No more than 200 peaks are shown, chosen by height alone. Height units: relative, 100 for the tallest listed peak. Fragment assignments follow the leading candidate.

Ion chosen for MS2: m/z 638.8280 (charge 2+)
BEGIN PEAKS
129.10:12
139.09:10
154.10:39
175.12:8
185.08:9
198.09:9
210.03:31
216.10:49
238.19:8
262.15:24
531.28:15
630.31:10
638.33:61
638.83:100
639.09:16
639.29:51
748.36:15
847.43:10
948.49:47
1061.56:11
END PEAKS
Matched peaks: 216.10 is b2, 948.49 is y8, 262.15 is y2, 531.28 is y9²⁺, 748.36 is y6, 1061.56 is y9, 630.31 is p-NH3²⁺, 847.43 is y7, 198.09 is b2-H2O, 175.12 is y1
Assignment: NTLTVDKNESR
Confidence: 99%
Modified residues: none; Molecular formula: C51H89N17O21; Theoretical neutral mass: 1275.6419 Da; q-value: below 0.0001; Neutral mass: 1275.641 Da; Order taken from the database: N1-T2, D6-E9

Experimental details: Protease for the digest: trypsin. MS instrument: Q Exactive.